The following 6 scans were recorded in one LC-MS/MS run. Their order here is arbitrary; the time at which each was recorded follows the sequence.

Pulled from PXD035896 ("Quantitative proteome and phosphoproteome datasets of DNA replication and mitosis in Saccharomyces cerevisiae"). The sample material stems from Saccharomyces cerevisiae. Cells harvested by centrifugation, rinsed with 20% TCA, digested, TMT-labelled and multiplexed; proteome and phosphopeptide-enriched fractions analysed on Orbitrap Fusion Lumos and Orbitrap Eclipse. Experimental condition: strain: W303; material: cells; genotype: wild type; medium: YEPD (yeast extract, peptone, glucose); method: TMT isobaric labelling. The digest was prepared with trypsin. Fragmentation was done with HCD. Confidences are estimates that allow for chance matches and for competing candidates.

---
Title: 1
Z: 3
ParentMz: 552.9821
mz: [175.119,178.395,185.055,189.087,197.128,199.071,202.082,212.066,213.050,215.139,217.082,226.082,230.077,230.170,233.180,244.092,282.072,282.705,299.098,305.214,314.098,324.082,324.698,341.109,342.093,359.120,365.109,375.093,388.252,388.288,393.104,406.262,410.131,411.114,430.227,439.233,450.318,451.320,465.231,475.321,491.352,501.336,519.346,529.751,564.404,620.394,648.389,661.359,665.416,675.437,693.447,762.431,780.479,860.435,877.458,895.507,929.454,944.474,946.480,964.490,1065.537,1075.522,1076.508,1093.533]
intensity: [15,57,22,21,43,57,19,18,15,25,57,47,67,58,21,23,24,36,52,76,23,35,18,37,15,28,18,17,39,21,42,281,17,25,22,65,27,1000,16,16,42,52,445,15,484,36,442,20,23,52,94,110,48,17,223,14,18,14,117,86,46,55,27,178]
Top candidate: [TMTpro]-TIENDSEIK[TMTpro], probability 0.99
Fragment annotation:
189.087 → int. SE-CO
199.071 → int. SE-H2O
202.082 → int. ND-CO
217.082 → int. SE
226.082 → int. EN-H2O
230.077 → int. ND
244.092 → int. EN
282.705 → y2^2+
305.214 → cleaved tag
341.109 → int. END-H2O
359.120 → int. END
406.262 → b1
451.320 → y1
491.352 → a2
501.336 → b2-H2O
519.346 → b2
564.404 → y2
620.394 → a3
648.389 → b3
675.437 → y3-H2O
693.447 → y3
762.431 → b4
780.479 → y4
860.435 → b5-NH3
877.458 → b5
895.507 → y5
946.480 → b6-H2O
964.490 → b6
1065.537 → a7
1075.522 → b7-H2O
1076.508 → b7-NH3
1093.533 → b7
Eluted at 14.3 min

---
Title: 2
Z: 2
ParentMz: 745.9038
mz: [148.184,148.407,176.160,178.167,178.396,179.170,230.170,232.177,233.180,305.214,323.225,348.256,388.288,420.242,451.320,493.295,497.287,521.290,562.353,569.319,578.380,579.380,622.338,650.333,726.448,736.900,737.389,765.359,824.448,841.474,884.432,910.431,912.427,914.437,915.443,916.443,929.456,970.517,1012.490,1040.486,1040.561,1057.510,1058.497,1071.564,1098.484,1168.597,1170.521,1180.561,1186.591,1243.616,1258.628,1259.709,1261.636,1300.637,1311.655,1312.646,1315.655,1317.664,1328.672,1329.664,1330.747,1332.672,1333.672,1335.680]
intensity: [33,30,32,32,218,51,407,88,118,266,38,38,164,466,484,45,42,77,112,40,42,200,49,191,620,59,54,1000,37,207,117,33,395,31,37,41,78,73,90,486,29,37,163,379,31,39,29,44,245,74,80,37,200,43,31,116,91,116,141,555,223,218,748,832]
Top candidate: [TMTpro]-DTEDFQK[TMTpro], probability 0.99
Fragment annotation:
305.214 → cleaved tag
420.242 → b1
451.320 → y1
493.295 → a2
521.290 → b2
562.353 → y2-NH3
579.380 → y2
622.338 → a3
650.333 → b3
726.448 → y3
736.900 → precursor-H2O^2+
737.389 → precursor-NH3^2+
765.359 → b4
824.448 → y4-NH3
841.474 → y4
884.432 → a5
912.427 → b5
970.517 → y5
1012.490 → a6
1040.486 → b6
1071.564 → y6
Eluted at 12.1 min

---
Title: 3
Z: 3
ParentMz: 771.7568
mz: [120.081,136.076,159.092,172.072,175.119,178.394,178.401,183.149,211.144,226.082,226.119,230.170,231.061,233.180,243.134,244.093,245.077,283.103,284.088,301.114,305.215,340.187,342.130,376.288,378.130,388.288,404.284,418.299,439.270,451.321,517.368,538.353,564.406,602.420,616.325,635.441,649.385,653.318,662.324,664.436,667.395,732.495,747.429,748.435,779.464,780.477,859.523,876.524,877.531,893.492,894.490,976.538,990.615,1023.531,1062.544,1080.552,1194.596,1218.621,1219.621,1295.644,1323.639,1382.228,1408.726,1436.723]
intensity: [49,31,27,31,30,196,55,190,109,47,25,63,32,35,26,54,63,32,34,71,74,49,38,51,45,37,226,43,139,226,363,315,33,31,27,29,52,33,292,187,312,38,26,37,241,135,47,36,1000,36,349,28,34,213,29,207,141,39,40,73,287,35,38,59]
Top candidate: [TMTpro]-VIFDDEGNEIPLESK[TMTpro], probability 0.99
Fragment annotation:
120.081 → imm(F)
172.072 → int. GN
183.149 → int. IP-CO
211.144 → int. IP
226.082 → int. NE-H2O
231.061 → int. DD
243.134 → int. EI
244.093 → int. NE
245.077 → int. DE
283.103 → int. EGN-H2O
301.114 → int. EGN
305.215 → cleaved tag
340.187 → int. EIP
376.288 → a1
378.130 → int. FDD
404.284 → b1
439.270 → y5^2+
451.321 → y1
517.368 → b2
538.353 → y2
649.385 → y3-H2O
664.436 → b3
667.395 → y3
779.464 → b4
780.477 → y4
859.523 → y5-H2O
877.531 → y5
894.490 → b5
990.615 → y6
1023.531 → b6
1062.544 → b7-H2O
1080.552 → b7
1194.596 → b8
1295.644 → a9
1323.639 → b9
1408.726 → a10
1436.723 → b10
Eluted at 53.2 min

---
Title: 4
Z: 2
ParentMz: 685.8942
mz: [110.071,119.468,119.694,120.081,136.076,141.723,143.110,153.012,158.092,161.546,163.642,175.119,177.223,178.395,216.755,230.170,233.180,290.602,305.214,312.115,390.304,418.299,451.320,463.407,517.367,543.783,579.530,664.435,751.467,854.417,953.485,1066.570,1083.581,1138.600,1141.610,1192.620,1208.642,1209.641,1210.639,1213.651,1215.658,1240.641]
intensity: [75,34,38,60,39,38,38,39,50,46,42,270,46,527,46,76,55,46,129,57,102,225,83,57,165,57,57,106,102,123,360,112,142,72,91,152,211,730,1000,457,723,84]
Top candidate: [TMTpro]-IVFSMSNIR, probability 0.99
Fragment annotation:
120.081 → imm(F)
158.092 → y1-NH3
175.119 → y1
305.214 → cleaved tag
390.304 → a1
418.299 → b1
517.367 → b2
664.435 → b3
751.467 → b4
854.417 → y7
953.485 → y8
1083.581 → b7
Eluted at 45.1 min

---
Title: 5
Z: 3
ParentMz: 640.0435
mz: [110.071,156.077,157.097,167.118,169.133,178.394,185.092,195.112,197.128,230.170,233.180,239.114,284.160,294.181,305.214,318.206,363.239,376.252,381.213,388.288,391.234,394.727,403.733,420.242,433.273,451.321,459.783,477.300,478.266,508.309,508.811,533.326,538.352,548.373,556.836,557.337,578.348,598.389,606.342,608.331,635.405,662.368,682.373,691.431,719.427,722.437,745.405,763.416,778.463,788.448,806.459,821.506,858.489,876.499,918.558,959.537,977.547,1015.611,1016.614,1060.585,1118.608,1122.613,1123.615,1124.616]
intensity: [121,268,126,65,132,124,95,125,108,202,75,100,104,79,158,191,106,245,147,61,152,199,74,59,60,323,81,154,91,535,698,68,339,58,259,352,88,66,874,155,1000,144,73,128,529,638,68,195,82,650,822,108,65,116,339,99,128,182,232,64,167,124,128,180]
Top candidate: [TMTpro]-ATEISPPPVSPSK[TMTpro], probability 0.99
Fragment annotation:
157.097 → int. SP-CO
167.118 → int. PP-CO
169.133 → int. PV-CO
185.092 → int. SP
195.112 → int. PP
197.128 → int. PV
284.160 → int. PVS
294.181 → int. PPV
305.214 → cleaved tag
318.206 → y3^2+
376.252 → b1
381.213 → int. PPVS
391.234 → int. PPPV
451.321 → y1
459.783 → y6^2+
477.300 → b2
478.266 → int. PPPVS
508.309 → y7^2+
538.352 → y2
556.836 → y8^2+
557.337 → y8^2+ M+1
578.348 → a3
606.342 → b3
635.405 → y3
691.431 → a4
719.427 → b4
722.437 → y4
778.463 → a5
788.448 → b5-H2O
806.459 → b5
821.506 → y5
918.558 → y6
1015.611 → y7
1016.614 → y7 M+1
Eluted at 24.8 min

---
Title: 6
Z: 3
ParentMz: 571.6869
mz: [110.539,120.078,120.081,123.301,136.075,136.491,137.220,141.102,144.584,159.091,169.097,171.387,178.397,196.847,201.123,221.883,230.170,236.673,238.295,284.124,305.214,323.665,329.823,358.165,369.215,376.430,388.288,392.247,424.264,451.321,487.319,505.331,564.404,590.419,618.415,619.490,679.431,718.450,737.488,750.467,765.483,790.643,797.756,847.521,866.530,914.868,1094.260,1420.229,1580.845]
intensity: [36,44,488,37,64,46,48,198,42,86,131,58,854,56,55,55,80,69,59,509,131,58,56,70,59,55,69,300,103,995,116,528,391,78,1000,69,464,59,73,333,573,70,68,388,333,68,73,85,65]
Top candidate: [TMTpro]-SILFTPADIK[TMTpro], probability 0.99
Fragment annotation:
120.081 → imm(F)
141.102 → int. PA-CO
169.097 → int. PA
284.124 → int. PAD
305.214 → cleaved tag
392.247 → b1
424.264 → y5^2+
451.321 → y1
487.319 → b2-H2O
505.331 → b2
564.404 → y2
590.419 → a3
618.415 → b3
679.431 → y3
737.488 → a4
750.467 → y4
765.483 → b4
847.521 → y5
866.530 → b5
Eluted at 56.6 min